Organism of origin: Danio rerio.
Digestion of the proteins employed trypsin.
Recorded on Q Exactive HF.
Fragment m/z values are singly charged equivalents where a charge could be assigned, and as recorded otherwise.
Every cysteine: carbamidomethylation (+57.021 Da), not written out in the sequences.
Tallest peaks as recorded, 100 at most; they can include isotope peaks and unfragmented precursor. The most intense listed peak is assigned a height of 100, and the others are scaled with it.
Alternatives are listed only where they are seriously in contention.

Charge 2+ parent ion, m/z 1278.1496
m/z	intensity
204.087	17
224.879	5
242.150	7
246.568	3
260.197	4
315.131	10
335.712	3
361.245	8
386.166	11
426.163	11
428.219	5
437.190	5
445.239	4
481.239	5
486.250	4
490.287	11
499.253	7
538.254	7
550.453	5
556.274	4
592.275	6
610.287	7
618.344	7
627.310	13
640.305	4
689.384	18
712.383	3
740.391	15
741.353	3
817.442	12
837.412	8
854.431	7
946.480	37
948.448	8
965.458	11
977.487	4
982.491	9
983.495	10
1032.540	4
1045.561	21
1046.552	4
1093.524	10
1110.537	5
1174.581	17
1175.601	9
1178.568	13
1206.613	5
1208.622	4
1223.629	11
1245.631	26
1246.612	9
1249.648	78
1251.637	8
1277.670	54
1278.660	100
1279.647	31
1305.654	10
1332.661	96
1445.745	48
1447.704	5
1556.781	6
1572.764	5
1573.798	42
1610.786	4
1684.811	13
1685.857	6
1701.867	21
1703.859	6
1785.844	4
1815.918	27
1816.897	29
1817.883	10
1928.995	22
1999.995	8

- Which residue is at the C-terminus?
  Lysine [K].

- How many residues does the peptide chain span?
  It contains 23 residues.

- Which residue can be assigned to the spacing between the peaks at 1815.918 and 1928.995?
  The interval measures 113.077 and matches leucine or isoleucine (L/I), residue mass 113.084.

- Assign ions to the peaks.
  b2 = 242.150, y2 = 260.197, internal-QGE = 315.131, y3 = 361.245, internal-GEQA = 386.166, b4 = 428.219, y4 = 490.287, b5-H2O = 538.254, b5 = 556.274, b6-NH3 = 610.287, y5 = 618.344, b6 = 627.310, y6 = 689.384, b7 = 740.391, y7 = 817.442, b8-NH3 = 837.412, b8 = 854.431, y8 = 946.480, b9-NH3 = 965.458, b9 = 982.491, b9 isotope = 983.495, y9 = 1045.561, b10-NH3 = 1093.524, b10 = 1110.537, y10 = 1174.581, b11-NH3 = 1206.613, b11 = 1223.629, y11 = 1245.631, y12 = 1332.661, y13 = 1445.745, y14-NH3 = 1556.781, y14 = 1573.798, y15-NH3 = 1684.811, y15 = 1701.867, y16 = 1815.918, y17 = 1928.995, y18 = 1999.995

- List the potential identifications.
  LQGEQALNQQLSAEVEQAQETLK
Conf.: high